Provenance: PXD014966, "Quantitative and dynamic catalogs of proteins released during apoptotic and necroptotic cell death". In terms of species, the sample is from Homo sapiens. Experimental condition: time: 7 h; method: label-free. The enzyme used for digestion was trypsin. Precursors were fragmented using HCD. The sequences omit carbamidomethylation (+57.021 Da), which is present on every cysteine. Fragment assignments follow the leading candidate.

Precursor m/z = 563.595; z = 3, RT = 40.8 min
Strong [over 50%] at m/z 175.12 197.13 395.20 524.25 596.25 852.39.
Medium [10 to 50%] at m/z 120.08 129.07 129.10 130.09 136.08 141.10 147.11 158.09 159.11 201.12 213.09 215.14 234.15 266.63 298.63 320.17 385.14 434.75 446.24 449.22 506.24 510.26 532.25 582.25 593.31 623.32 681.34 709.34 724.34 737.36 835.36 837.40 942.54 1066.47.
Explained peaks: 136.08 is immonium Y, 158.09 is y1-NH3, 175.12 is y1, 298.63 is b4++, 320.17 is b2, 395.20 is y3, 449.22 is b3, 506.24 is y4-H2O, 524.25 is y4, 532.25 is b4-CH4SO, 596.25 is b4, 623.32 is y5, 681.34 is a5, 709.34 is b5, 737.36 is y6, 835.36 is y7-NH3, 837.40 is b6, 852.39 is y7, 1066.47 is b8
First choice: RYEM[+15.9949]LQDNVEGYR
Estimated confidence: 0.99
Formula: C71H109N21O25S; Calculated monoisotopic mass: 1687.7624 Da; Matched intensity: 59%; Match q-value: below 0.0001; From protein: Nucleoprotein TPR (TPR, P12270); Taxon: Homo sapiens; Neutral mass: 1687.763 Da; Order not fixed by the main ion series: R1-Y2, G11-Y12